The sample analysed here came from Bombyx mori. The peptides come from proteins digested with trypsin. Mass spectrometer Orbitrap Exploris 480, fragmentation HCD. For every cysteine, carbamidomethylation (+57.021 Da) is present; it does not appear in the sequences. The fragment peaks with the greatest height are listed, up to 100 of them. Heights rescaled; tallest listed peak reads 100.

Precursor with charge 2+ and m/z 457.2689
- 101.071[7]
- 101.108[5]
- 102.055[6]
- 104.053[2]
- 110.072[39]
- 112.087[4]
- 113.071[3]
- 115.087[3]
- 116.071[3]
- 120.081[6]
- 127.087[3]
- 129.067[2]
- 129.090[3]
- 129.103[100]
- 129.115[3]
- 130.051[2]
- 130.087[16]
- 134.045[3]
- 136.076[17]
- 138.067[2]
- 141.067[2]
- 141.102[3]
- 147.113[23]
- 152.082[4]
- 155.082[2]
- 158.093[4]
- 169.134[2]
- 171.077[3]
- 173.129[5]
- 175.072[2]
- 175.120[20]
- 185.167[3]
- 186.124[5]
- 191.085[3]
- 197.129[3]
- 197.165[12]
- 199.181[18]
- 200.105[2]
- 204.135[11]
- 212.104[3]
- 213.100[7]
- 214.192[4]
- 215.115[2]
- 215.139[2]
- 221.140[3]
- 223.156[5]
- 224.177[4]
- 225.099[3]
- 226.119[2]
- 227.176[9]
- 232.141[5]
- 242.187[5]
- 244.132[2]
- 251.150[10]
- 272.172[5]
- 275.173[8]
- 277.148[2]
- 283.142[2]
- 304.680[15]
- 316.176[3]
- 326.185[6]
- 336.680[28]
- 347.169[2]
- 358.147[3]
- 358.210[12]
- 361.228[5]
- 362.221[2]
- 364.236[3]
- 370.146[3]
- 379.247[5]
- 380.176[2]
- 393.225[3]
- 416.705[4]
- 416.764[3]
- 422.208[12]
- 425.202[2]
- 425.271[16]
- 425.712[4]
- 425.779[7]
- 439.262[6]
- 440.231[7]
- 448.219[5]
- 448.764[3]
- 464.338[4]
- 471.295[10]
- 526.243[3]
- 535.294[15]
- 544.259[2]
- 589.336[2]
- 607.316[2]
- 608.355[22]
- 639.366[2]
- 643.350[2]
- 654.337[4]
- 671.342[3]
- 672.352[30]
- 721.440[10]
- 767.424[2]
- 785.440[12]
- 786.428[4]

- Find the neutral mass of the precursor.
  912.523 Da; that is (m/z − 1.00728) times 2.

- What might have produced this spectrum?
  KIHIM[Oxidation]AGK
Confidence in the match: very high

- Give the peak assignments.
  101.108 -> a1, 104.053 -> immonium M, 110.072 -> immonium H, 129.103 -> y1-H2O, 130.087 -> y1-NH3, 147.113 -> y1, 186.124 -> y2-H2O, 204.135 -> y2, 214.192 -> a2, 224.177 -> b2-H2O, 242.187 -> b2, 275.173 -> y3, 304.680 -> y6-CH4SO++, 336.680 -> y6++, 358.210 -> y4-CH4SO, 362.221 -> b3-NH3, 364.236 -> IHI internal, 379.247 -> b3, 393.225 -> y7++, 422.208 -> y4, 425.271 -> prec-CH4SO++, 471.295 -> y5-CH4SO, 535.294 -> y5, 608.355 -> y6-CH4SO, 639.366 -> b5, 672.352 -> y6, 721.440 -> y7-CH4SO, 767.424 -> b7, 785.440 -> y7

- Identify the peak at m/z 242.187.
  m/z 242.187 is identified as b2, representing the first 2 residues (KI), charge 1+.

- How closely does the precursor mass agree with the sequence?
  Theoretical m/z 457.2680; mass error +1.9 ppm.

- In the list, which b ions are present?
  b2, b3, b5 and b7.

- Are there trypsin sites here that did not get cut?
  1 altogether: after K1.